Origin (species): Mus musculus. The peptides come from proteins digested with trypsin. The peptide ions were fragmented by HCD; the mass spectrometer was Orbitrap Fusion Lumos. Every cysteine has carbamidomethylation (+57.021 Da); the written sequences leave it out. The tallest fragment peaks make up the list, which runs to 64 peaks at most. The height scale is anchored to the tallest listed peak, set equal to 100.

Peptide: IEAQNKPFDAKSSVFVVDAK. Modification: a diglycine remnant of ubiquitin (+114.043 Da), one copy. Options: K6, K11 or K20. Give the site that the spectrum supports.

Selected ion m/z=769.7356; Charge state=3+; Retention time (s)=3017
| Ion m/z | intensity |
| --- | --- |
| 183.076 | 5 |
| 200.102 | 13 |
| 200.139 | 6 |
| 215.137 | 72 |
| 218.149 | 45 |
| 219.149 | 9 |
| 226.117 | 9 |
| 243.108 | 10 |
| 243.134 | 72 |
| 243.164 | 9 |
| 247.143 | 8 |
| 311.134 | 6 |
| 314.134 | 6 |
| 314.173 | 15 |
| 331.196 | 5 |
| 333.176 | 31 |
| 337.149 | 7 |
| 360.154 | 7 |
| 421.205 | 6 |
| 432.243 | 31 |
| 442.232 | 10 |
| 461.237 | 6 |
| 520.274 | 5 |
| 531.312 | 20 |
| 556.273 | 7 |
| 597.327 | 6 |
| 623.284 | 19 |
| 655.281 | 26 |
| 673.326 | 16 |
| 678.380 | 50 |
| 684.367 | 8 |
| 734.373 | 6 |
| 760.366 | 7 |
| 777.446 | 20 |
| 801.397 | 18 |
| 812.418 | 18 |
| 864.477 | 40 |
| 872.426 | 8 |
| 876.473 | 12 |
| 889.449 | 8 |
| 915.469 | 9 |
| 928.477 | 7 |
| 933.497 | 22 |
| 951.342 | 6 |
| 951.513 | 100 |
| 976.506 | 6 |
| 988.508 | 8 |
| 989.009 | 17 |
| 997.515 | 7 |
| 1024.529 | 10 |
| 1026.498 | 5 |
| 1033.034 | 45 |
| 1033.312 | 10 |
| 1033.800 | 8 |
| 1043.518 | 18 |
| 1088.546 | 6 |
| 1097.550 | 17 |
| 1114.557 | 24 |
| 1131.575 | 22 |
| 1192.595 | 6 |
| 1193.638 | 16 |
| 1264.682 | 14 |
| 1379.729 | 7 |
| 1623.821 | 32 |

It sits on K11: IEAQNKPFDAK(gg)SSVFVVDAK. Supporting ion data: y14 2+ at 812.418, b10 at 1114.557 and y14 at 1623.821. Fit: K11, not K6. y2 at 218.149, y6 at 678.380 and y9 at 951.513 will fit K11 but will not fit K20.

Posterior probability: 99%
Peak labels: 218.149 (y2), 333.176 (y3), 432.243 (y4), 531.312 (y5), 678.380 (y6), 777.446 (y7), 864.477 (y8), 951.513 (y9), 1193.638 (y10), 597.327 (y10 2+), 1264.682 (y11), 1379.729 (y12), 1623.821 (y14), 812.418 (y14 2+), 876.473 (y15 2+), 933.497 (y16 2+), 997.515 (y17 2+), 1033.034 (y18 2+), 1097.550 (y19 2+), 243.134 (b2), 314.173 (b3), 442.232 (b4), 556.273 (b5), 684.367 (b6), 928.477 (b8), 1043.518 (b9), 1114.557 (b10), 200.139 (y2-H2O), 988.508 (y17-H2O 2+), 989.009 (y17-NH3 2+), 1024.529 (y18-NH3 2+), 1088.546 (y19-H2O 2+), 1026.498 (b9-NH3), 215.137 (a2), 200.102 (internal AQ), 219.149 (internal VF-CO), 243.108 (internal QN), 247.143 (internal VF), 360.154 (internal PFD), 421.205 (internal SSVF), 461.237 (internal FVVD), 673.326 (internal PFDAK(gg))